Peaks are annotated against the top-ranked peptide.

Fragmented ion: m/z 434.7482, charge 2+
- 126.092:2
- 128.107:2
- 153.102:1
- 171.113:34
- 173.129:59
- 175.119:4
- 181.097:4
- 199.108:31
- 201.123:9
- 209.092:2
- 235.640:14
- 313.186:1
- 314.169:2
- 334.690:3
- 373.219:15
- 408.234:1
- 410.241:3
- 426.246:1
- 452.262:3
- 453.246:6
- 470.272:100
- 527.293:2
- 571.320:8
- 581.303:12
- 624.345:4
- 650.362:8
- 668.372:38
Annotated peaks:
175.119  y1 +R
373.219  y3 +PT
470.272  y4 +P
235.640  y4^2
571.320  y5 +T
668.372  y6 +P
334.690  y6^2
201.123  b2 +SL
452.262  y4-H2O
453.246  y4-NH3
650.362  y6-H2O
173.129  a2
171.113  internal PT-CO
181.097  internal PT-H2O
199.108  internal PT
Suggested sequence: SLPTPPTR (0.99)
Theoretical neutral mass: 867.4814 Da | Cleavages seen: 5 of 7 | Stretches of unproven order: S1-L2, P6-T7

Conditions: organism=Homo sapiens. The method of fragmentation was HCD.